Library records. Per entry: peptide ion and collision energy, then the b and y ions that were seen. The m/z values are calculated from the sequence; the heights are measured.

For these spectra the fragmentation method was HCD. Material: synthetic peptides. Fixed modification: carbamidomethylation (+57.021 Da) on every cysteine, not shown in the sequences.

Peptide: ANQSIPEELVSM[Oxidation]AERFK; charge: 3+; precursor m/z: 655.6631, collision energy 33
147.1128 3 y1
186.0873 14 b2
294.1812 2 y2
314.1459 5 b3
401.1779 4 b4
442.7184 2 y7++
450.2823 5 y3
548.7946 1 y9++
579.3250 2 y4
613.3159 5 y10++
650.3621 5 y5
677.8372 4 y11++
726.3636 100 y12++
782.9056 13 y13++
797.3975 3 y6
826.4216 16 y14++
884.4294 17 y7
890.4509 4 y15++
983.4979 9 y8
1096.5819 4 y9
1225.6245 3 y10
1354.6671 1 y11
1451.7198 6 y12

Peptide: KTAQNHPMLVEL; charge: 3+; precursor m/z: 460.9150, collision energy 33
132.1019 100 y1
230.1499 3 b2
261.1445 3 y2
301.1870 1 b3
340.6774 15 b6++
389.2037 21 b7++
454.7240 96 b8++
473.2970 3 y4
511.2660 78 b9++
543.2885 11 b5
560.8002 14 b10++
625.3215 4 b11++
680.3475 33 b6
908.4407 4 b8
1021.5248 4 b9

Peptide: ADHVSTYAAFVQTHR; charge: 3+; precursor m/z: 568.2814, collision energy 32
156.5926 1 y2++
175.1190 38 y1
187.0713 2 b2
207.1164 3 y3++
271.1457 5 y4++
312.1779 14 y2
320.6799 14 y5++
324.1302 33 b3
387.6745 5 b7++
394.2141 21 y6++
413.2256 40 y3
423.1987 31 b4
429.7327 10 y7++
458.7116 6 b9++
465.2512 7 y8++
510.2307 6 b5
532.2458 2 b10++
541.2841 100 y4
546.7829 4 y9++
597.3067 3 y10++
611.2784 11 b6
640.3525 73 y5
640.8228 11 y11++
690.3569 5 y12++
696.3331 5 b13++
758.8864 2 y13++
774.3417 20 b7
787.4210 44 y6
845.3788 32 b8
858.4581 26 y7
916.4159 36 b9
929.4952 11 y8
1063.4844 10 b10
1092.5585 1 y9
1162.5527 1 b11

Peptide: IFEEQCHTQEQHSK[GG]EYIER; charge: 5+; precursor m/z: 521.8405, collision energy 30
175.1190 45 y1
261.1598 36 b2
304.1616 79 y2
417.2456 90 y3
519.7643 16 y7++
580.3090 49 y4
588.2938 32 y8++
600.2871 78 y13+++
652.3231 15 y9++
653.6306 68 y14+++
696.3168 34 y15+++
709.3515 49 y5
716.8444 12 y10++
739.3310 97 y16+++
780.8737 17 y11++
782.3452 100 y17+++
831.3975 47 y12++
899.9270 22 y13++
951.4894 11 y6
979.9423 12 y14++
1038.5215 22 y7

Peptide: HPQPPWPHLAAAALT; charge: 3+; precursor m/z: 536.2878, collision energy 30
120.0655 74 y1
233.1496 9 y2
235.1190 29 b2
279.1452 1 b5++
363.1775 10 b3
372.1848 2 b6++
375.2238 1 y4
420.7112 4 b7++
460.2303 3 b4
489.2407 38 b8++
545.7827 32 b9++
581.3013 44 b10++
616.8198 72 b11++
652.3384 100 b12++
687.8569 55 b13++
743.3624 10 b6
840.4152 2 b7
977.4741 3 b8

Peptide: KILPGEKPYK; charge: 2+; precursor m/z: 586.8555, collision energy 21
147.1128 5 y1
242.1863 16 b2
355.2704 49 b3
407.2289 10 y3
409.7240 7 y7++
466.2660 19 y8++
522.8080 36 y9++
535.3239 9 y4
638.3872 10 b6
721.3879 4 y6
766.4822 7 b7
818.4407 100 y7
931.5247 42 y8
1026.5983 4 b9
1044.6088 22 y9

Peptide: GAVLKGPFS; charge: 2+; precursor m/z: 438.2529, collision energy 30
106.0499 33 y1
129.0659 18 b2
228.1343 35 b3
253.1183 7 y2
341.2183 5 b4
350.1711 13 y3
374.2236 9 y7++
407.1925 28 y4
526.3348 13 b6
535.2875 58 y5
648.3715 100 y6
747.4399 33 y7
770.4559 10 b8

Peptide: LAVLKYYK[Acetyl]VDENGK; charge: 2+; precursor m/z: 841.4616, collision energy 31
147.1128 11 y1
185.1284 61 b2
204.1343 22 y2
284.1969 100 b3
318.1772 29 y3
397.2809 10 b4
447.2198 23 y4
562.2467 25 y5
643.3248 33 y10++
661.3151 28 y6
688.4392 13 b6
699.8668 22 y11++
749.4010 11 y12++
831.4207 33 y7
994.4840 50 y8
1021.6081 11 b8
1157.5474 99 y9
1285.6423 51 y10
1398.7263 13 y11

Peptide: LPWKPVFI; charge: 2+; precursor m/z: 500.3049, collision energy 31
132.1019 17 y1
211.1441 10 b2
279.1703 32 y2
361.2234 1 b6++
397.2234 3 b3
434.7576 3 b7++
443.7629 100 y7++
475.2915 33 y4
525.3184 5 b4
603.3865 17 y5
721.4396 13 b6
789.4658 20 y6
868.5080 11 b7
886.5186 13 y7

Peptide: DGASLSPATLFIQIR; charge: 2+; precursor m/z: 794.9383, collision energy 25
173.0557 3 b2
175.1190 2 y1
244.0928 6 b3
288.2030 2 y2
331.1248 9 b4
416.2616 5 y3
444.2089 7 b5
529.3456 5 y4
529.8215 10 y9++
531.2409 12 b6
573.3375 8 y10++
676.4141 8 y5
789.4981 6 y6
890.5458 5 y7
913.4625 2 b10
961.5829 3 y8
1058.6357 100 y9
1060.5310 1 b11
1145.6677 54 y10
1258.7518 7 y11
1345.7838 4 y12